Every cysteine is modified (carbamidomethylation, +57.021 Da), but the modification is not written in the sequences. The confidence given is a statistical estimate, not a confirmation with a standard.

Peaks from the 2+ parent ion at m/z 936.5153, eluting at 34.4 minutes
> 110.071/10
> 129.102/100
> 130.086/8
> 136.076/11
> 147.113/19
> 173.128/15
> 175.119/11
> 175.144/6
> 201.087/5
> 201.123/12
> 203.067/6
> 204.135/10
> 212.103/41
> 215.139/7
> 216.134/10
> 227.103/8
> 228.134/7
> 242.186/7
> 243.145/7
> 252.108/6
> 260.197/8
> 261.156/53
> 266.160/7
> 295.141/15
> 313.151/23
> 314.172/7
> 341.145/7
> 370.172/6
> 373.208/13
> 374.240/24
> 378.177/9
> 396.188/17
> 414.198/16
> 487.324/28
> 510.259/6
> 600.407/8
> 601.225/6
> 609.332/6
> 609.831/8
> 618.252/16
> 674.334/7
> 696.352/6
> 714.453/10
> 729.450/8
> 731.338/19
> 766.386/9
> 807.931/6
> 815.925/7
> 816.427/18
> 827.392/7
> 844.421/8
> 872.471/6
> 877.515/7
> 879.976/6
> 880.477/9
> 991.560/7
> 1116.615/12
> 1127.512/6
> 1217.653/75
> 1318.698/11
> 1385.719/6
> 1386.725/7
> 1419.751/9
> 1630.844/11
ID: IKPNTTPENYNILIGGK (confident)
Mods: none | Chemical formula: C84H138N22O26 | Explained intensity: 64% | Cleavages seen: 14 of 16 | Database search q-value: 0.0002 | Observed mass: 1871.016 Da | Order not shown by the fragments: P3-N4, P7-E8
Identified fragments:
> 110.071/10 unassigned
> 129.102/100 y1-18
> 130.086/8 y1-17
> 136.076/11 imm. Y
> 147.113/19 y1
> 173.128/15 unassigned
> 175.119/11 unassigned
> 175.144/6 unassigned
> 201.087/5 unassigned
> 201.123/12 unassigned
> 203.067/6 unassigned
> 204.135/10 y2
> 212.103/41 unassigned
> 215.139/7 unassigned
> 216.134/10 unassigned
> 227.103/8 unassigned
> 228.134/7 internal-IGG
> 242.186/7 b2
> 243.145/7 y3-18
> 252.108/6 unassigned
> 260.197/8 unassigned
> 261.156/53 y3
> 266.160/7 unassigned
> 295.141/15 internal-PNT-18
> 313.151/23 internal-PNT
> 314.172/7 unassigned
> 341.145/7 internal-PEN
> 370.172/6 unassigned
> 373.208/13 unassigned
> 374.240/24 y4
> 378.177/9 unassigned
> 396.188/17 unassigned
> 414.198/16 internal-PNTT
> 487.324/28 y5
> 510.259/6 unassigned
> 600.407/8 y6
> 601.225/6 unassigned
> 609.332/6 y11^2+
> 609.831/8 y11^2+ isotope
> 618.252/16 internal-PENYN
> 674.334/7 unassigned
> 696.352/6 unassigned
> 714.453/10 y7
> 729.450/8 unassigned
> 731.338/19 internal-PENYNI
> 766.386/9 unassigned
> 807.931/6 unassigned
> 815.925/7 y15^2+
> 816.427/18 unassigned
> 827.392/7 unassigned
> 844.421/8 unassigned
> 872.471/6 unassigned
> 877.515/7 y8
> 879.976/6 y16^2+
> 880.477/9 y16^2+ isotope
> 991.560/7 y9
> 1116.615/12 unassigned
> 1127.512/6 unassigned
> 1217.653/75 y11
> 1318.698/11 y12
> 1385.719/6 b12
> 1386.725/7 b12 isotope
> 1419.751/9 y13
> 1630.844/11 y15

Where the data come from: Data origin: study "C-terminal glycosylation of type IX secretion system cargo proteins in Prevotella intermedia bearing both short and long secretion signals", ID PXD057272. Biological source: Prevotella intermedia ATCC 25611 = DSM 20706. Recorded for this sample: strain: ATCC 25611; medium: brain-heart infusion and tryptic soy broth with hemin, vitamin K and cysteine; time: 24 h growth. The peptides come from proteins digested with trypsin. Spectrometer: Orbitrap Fusion Lumos.